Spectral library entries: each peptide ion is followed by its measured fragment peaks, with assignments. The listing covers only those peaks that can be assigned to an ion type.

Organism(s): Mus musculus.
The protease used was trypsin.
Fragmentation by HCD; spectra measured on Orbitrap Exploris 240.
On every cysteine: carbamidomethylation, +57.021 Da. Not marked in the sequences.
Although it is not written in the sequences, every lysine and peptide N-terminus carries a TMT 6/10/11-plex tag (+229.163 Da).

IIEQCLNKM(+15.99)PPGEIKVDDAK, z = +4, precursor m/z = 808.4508
'230.167','999' (intact tag) | '814.465','547' (y11++ M+1) | '447.306','500' (y2) | '813.963','403' (y11++) | '729.922','333' (b8++ M+1) |
'562.331','278' (y3) | '729.419','273' (b8++) | '343.249','256' (b1) | '792.450','204' (precursor-CH4SO++++) | '585.372','192' (b3) |
'765.437','182' (y10++) | '456.332','172' (b2) | '376.271','168' (y1) | '776.421','157' (y5) | '315.255','149' (a1) |
'677.356','141' (y4) | '873.456','134' (b5) | '1100.580','115' (b7) | '713.427','105' (b4) | '623.882','103' (y7++) |
'986.537','86' (b6) | '1626.916','74' (y11) | '794.424','70' (b9-NH3++) | '1072.585','67' (a7)
Est. probability: 99%

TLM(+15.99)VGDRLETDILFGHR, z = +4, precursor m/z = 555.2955
'738.869','999' (b11++) | '516.259','981' (y4) | '120.079','466' (imm. F) | '369.193','431' (y3) | '175.116','382' (y1) |
'629.341','375' (y5) | '110.070','214' (imm. H) | '444.295','207' (b2) | '195.084','102' (internal-GH) | '591.328','101' (b3) |
'499.232','101' (y4-NH3) | '295.147','87' (y2-NH3) | '230.166','85' (intact tag) | '331.212','85' (b1) | '352.167','83' (y3-NH3) |
'258.633','80' (y4++) | '312.173','73' (y2) | '630.834','64' (b9++) | '795.410','62' (b12++) | '158.090','61' (y1-NH3) |
'798.443','60' (b6-CH4SO) | '527.330','58' (b3-CH4SO) | '342.151','53' (internal-FGH) | '742.422','44' (y6) | '729.864','43' (b11-H2O++) |
'681.357','42' (b10++) | '416.301','41' (a2) | '156.590','40' (y2++) | '626.397','37' (b4-CH4SO) | '167.090','33' (internal-GH-CO) |
'303.218','33' (a1) | '185.100','31' (y3++)
Est. probability: 99%

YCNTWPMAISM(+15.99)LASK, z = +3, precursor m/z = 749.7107
'768.341','999' (b4) | '954.417','986' (b5) | '534.337','906' (y3) | '463.300','670' (y2) | '376.270','633' (y1) |
'159.089','630' (imm. W) | '230.166','624' (intact tag) | '647.418','490' (y4) | '817.484','432' (y6-CH4SO) | '300.132','414' (internal-PMA) |
'740.345','331' (a4) | '926.424','330' (a5) | '229.097','315' (internal-PM) | '667.298','288' (b3) | '201.102','271' (internal-PM-CO) |
'730.454','230' (y5-CH4SO) | '235.071','192' (internal-SM(+15.99)) | '1182.507','125' (b7) | '348.152','124' (internal-ISM(+15.99)) | '1254.547','122' (b8 M+1) |
'136.073','120' (imm. Y) | '1253.539','116' (b8) | '393.227','104' (b1) | '936.413','97' (b5-H2O) | '553.258','93' (b2) |
'794.456','89' (y5)
Est. probability: 99%

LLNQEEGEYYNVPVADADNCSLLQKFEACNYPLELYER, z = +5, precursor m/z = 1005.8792
'136.074','999' (imm. Y) | '1142.569','630' (b8) | '919.472','578' (y7) | '169.131','372' (internal-VP-CO) | '827.468','285' (b5) |
'1305.629','269' (b9) | '956.507','252' (b6) | '698.429','241' (b4) | '197.125','193' (internal-VP) | '230.166','167' (intact tag) |
'570.372','163' (b3) | '383.187','155' (internal-PVAD) | '580.299','155' (y4) | '175.116','148' (y1) | '278.109','145' (internal-YN) |
'1013.528','143' (b7) | '187.068','141' (internal-EG) | '1152.071','133' (y16++ M+1) | '1095.532','116' (y15++ M+1) | '1082.534','101' (y8) |
'569.247','101' (internal-PVADAD) | '456.331','101' (b2) | '268.162','101' (internal-PVA) | '1427.640','99' (y11) | '343.249','98' (b1) |
'299.134','94' (internal-YY-CO) | '1114.575','93' (a8) | '709.339','89' (y5) | '1151.571','81' (y16++) | '1583.735','76' (b11 M+1) |
'1095.026','75' (y15++) | '1196.577','73' (y9) | '1582.735','70' (b11) | '441.170','68' (internal-YYN) | '1031.006','68' (y14++) |
'467.217','66' (y3) | '1357.600','62' (y10 M+1) | '822.418','59' (y6) | '1356.605','55' (y10) | '1468.693','55' (b10) |
'298.098','51' (internal-EEG-H2O) | '1086.523','51' (y15-NH3++) | '327.128','50' (internal-YY) | '340.181','48' (internal-PLE) | '316.109','45' (internal-EEG) |
'1388.665','45' (y20++)
Est. probability: 99%

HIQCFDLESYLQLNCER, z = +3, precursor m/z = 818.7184
'515.744','999' (b6++) | '230.166','711' (intact tag) | '120.079','699' (imm. F) | '1030.480','698' (b6) | '136.074','616' (imm. Y) |
'608.362','551' (b3) | '175.116','507' (y1) | '367.223','485' (b1) | '691.306','478' (y5) | '480.306','435' (b2) |
'110.070','352' (imm. H) | '133.041','320' (imm. C(cam)) | '932.446','314' (y7) | '1182.530','246' (y9) | '802.339','245' (y6-NH3) |
'423.127','235' (internal-CFD) | '768.390','225' (b4) | '578.226','206' (y4) | '304.685','188' (b3++) | '384.699','156' (b4++) |
'242.146','155' (internal-IQ) | '507.231','115' (b6-NH3++) | '1095.508','107' (y8) | '464.185','106' (y3) | '304.157','106' (y2) |
'1311.580','105' (y10) | '1272.602','99' (b8) | '561.200','98' (y4-NH3) | '671.317','82' (b9-H2O++) | '458.232','82' (b5++) |
'887.457','81' (a5) | '915.456','79' (b5)
Est. probability: 99%